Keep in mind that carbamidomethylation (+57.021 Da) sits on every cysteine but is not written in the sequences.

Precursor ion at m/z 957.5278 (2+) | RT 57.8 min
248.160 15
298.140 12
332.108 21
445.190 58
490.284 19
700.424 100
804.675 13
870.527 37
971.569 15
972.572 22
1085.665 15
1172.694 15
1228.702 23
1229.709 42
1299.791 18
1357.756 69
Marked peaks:
248.160: y2 +TK
490.284: y4 +IE
700.424: y6 +PI
870.527: y8 +GL
971.569: y9 +T
1228.702: y12 +GSL
445.190: b4
298.140: b3-H2O
332.108: SDE internal
Call: LSDELGAGSLTGLPIIETK
Probability: 90%
Runners-up: none in contention
Bonds covered: 7 of 18; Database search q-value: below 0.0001; Protein match: ATP synthase subunit alpha (atpA, A0A9R0P570); Species: Amycolatopsis mediterranei; Measured neutral mass: 1913.041 Da; Order not shown by the fragments: L1-E4, L5-A7, G8-L10, G12-L13, P14-I15, I16-E17, T18-K19

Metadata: This one is from Amycolatopsis mediterranei S699. The digest was prepared with trypsin. The data come from Q Exactive.